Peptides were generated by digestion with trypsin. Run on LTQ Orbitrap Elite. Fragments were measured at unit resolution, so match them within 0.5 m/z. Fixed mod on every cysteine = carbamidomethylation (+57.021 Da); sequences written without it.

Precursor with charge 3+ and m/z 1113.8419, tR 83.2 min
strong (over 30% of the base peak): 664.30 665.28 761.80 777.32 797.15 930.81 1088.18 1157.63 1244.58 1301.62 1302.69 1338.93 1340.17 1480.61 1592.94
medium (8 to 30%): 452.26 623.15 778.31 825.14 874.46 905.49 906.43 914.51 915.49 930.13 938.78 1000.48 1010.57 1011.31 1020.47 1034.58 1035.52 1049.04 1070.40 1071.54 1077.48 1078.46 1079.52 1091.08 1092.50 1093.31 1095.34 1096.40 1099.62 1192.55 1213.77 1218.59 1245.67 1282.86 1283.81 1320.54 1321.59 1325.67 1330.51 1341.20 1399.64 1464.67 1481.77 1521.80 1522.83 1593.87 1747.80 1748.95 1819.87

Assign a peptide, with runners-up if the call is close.
DICSKYFYDQCPAVAGYGPIEQLPDYNR (very strong, 99%)

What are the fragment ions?
452.26 y3 +YNR; 664.30 y5 +PD; 777.32 y6 +L; 905.49 y7 +Q; 1034.58 y8 +E; 1244.58 y10 +PI; 623.15 y10²⁺; 1301.62 y11 +G; 1464.67 y12 +Y; 1521.80 y13 +G; 761.80 y13²⁺; 1592.94 y14 +A; 797.15 y14²⁺; 930.81 y17²⁺ +PAV; 1010.57 y18²⁺ +C; 1213.77 y21²⁺ +YDQ; 914.51 b7; 1077.48 b8 +Y; 1192.55 b9 +D; 1320.54 b10 +Q; 1480.61 b11 +C; 825.14 b13²⁺ +PA; 1747.80 b14 +V; 874.46 b14²⁺; 938.78 b16²⁺ +AG; 1338.93 b23²⁺; 1088.18 b19-H2O²⁺; 665.28 y5 M+1; 778.31 y6 M+1; 906.43 y7 M+1; 1035.52 y8 M+1; 1245.67 y10 M+1; 1302.69 y11 M+1; 1321.59 b10 M+1; 1481.77 b11 M+1; 1522.83 y13 M+1; 1593.87 y14 M+1; 1748.95 b14 M+1

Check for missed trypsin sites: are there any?
The peptide has 1, after K5.

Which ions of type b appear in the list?
b7, b8, b9, b10, b11, b13, b14, b16 and b23.

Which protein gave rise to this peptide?
Cytochrome b-c1 complex subunit 1, mitochondrial (Uqcrc1, Q9CZ13), residues 443 to 470.

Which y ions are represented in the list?
y3, y5, y6, y7, y8, y10, y11, y12, y13, y14, y17, y18 and y21.